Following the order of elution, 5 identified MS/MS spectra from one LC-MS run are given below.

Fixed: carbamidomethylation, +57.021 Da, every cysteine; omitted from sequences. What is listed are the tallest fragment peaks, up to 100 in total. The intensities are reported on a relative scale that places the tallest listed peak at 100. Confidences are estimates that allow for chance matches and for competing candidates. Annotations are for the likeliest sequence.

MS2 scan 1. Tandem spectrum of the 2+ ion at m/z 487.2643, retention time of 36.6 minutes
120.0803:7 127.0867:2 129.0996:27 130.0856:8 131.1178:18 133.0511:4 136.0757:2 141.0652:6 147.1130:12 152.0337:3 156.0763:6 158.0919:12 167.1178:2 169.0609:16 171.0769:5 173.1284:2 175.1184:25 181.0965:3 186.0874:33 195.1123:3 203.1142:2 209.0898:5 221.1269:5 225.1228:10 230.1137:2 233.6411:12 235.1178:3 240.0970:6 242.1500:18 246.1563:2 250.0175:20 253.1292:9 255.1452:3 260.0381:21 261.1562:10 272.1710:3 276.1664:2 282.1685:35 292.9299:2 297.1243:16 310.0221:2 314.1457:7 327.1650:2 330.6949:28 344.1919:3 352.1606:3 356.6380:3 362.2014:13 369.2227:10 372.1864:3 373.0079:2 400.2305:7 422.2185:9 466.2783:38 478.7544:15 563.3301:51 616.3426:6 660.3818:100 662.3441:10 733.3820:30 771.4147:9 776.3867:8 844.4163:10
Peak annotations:
m/z 175.1184: y1
m/z 272.1710: y2
m/z 369.2227: y3
m/z 466.2783: y4
m/z 233.6411: y4^2
m/z 563.3301: y5
m/z 282.1685: y5^2
m/z 660.3818: y6
m/z 330.6949: y6^2
m/z 186.0874: b2
m/z 314.1457: b3
m/z 255.1452: y2-NH3
m/z 771.4147: y7-NH3
m/z 169.0609: b2-NH3
m/z 158.0919: a2
m/z 478.7544: parent-NH3^2
m/z 167.1178: int. PP-CO
m/z 195.1123: int. PP
Rank 1: GQQPPPPPR (99%)
Modified residues: none
Elemental formula: C43H68N14O12
Order not fixed by the main ion series: G1-Q2

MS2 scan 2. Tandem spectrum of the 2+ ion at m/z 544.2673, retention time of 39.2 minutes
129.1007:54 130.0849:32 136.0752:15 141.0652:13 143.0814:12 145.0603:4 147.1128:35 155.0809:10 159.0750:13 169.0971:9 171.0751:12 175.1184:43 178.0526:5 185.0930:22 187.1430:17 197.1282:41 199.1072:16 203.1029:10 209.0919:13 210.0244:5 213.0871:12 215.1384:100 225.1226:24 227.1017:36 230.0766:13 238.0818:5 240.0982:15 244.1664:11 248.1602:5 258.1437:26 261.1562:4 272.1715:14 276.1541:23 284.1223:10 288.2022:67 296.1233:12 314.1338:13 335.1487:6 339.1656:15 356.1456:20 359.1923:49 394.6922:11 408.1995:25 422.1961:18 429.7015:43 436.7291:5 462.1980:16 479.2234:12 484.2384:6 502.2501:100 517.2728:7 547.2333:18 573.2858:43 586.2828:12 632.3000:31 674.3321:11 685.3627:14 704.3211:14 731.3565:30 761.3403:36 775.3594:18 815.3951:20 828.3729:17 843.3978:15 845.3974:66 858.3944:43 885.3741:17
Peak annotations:
m/z 147.1128: y1
m/z 276.1541: y2
m/z 502.2501: y4
m/z 573.2858: y5
m/z 674.3321: y6
m/z 731.3565: y7
m/z 845.3974: y8
m/z 586.2828: b6
m/z 129.1007: y1-H2O
m/z 130.0849: y1-NH3
m/z 258.1437: y2-H2O
m/z 484.2384: y4-H2O
m/z 828.3729: y8-NH3
m/z 225.1226: b2-H2O
m/z 339.1656: b3-H2O
m/z 215.1384: a2
m/z 356.1456: int. PEE
Rank 1: ELNGTAPEEK (99%)
Modified residues: none
Elemental formula: C45H74N12O19
Order not fixed by the main ion series: E1-L2, P7-E8

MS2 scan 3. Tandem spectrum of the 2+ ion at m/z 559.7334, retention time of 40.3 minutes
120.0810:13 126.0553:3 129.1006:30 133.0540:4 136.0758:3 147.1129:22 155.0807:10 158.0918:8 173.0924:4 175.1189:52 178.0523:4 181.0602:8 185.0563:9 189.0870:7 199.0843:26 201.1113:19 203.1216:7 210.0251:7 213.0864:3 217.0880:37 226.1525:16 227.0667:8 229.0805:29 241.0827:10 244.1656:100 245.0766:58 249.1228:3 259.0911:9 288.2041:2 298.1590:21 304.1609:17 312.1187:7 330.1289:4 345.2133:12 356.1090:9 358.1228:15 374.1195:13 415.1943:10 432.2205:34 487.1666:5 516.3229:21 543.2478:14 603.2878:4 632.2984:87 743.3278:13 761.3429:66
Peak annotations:
m/z 175.1189: y1
m/z 304.1609: y2
m/z 432.2205: y3
m/z 632.2984: y5
m/z 761.3429: y6
m/z 229.0805: b2
m/z 358.1228: b3
m/z 487.1666: b4
m/z 158.0918: y1-NH3
m/z 415.1943: y3-NH3
m/z 543.2478: y4-H2O
m/z 743.3278: y6-H2O
m/z 330.1289: a3
m/z 227.0667: int. DE-H2O
m/z 241.0827: int. EE-H2O
m/z 245.0766: int. DE
m/z 259.0911: int. EE
m/z 356.1090: int. DEE-H2O
m/z 374.1195: int. DEE
Rank 1: [Acetyl]-ADEEAEQER (99%)
Modified residues: acetylation on the N-terminus
Elemental formula: C43H67N13O22
Order not fixed by the main ion series: A1-D2, A5-E6

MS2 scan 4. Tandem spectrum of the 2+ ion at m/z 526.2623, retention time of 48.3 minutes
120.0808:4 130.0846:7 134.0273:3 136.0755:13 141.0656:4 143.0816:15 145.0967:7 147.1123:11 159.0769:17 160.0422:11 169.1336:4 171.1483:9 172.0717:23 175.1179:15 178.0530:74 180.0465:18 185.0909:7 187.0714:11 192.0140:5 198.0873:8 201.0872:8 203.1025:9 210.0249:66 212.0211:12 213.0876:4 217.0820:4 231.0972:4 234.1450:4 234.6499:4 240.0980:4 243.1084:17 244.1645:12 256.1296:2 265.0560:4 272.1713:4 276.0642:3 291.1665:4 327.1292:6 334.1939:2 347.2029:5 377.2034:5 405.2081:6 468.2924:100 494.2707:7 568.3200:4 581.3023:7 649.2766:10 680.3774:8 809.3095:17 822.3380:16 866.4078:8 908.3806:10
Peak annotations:
m/z 175.1179: y1
m/z 468.2924: y4
m/z 680.3774: y6
m/z 405.2081: y7^2
m/z 172.0717: b2
m/z 243.1084: b3
Rank 1: GNAEPDPPVR (95%)
Modified residues: none
Elemental formula: C44H70N14O16
Order not fixed by the main ion series: G1-N2, P5-D6, P7-V9

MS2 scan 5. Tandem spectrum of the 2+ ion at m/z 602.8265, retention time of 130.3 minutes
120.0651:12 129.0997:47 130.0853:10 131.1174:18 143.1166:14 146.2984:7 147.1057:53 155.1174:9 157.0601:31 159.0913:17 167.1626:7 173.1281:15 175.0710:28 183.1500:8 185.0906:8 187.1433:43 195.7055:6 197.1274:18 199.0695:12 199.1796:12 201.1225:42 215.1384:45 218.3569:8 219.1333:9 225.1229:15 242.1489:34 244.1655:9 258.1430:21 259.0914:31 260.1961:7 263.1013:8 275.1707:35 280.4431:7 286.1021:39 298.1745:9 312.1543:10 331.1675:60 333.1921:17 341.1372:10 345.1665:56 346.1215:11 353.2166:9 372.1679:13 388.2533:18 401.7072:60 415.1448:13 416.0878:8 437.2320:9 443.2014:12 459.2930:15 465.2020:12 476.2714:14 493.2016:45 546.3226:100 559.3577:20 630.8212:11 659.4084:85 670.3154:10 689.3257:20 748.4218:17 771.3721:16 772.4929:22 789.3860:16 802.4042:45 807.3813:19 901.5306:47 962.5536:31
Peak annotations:
m/z 275.1707: y2
m/z 388.2533: y3
m/z 459.2930: y4
m/z 546.3226: y5
m/z 659.4084: y6
m/z 772.4929: y7
m/z 901.5306: y8
m/z 175.0710: b2
m/z 130.0853: y1-NH3
m/z 258.1430: y2-NH3
m/z 157.0601: b2-H2O
m/z 286.1021: b3-H2O
m/z 415.1448: b4-H2O
m/z 346.1215: int. SEE
Rank 1: SSEELLSALQK (99%)
Modified residues: none
Elemental formula: C51H89N13O20
Order not fixed by the main ion series: Q10-K11

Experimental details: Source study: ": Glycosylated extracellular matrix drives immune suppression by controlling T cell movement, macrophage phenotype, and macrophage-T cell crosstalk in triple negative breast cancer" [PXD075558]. Sample from Homo sapiens. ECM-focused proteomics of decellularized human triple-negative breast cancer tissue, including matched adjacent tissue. The digesting enzyme was trypsin. Run on Q Exactive.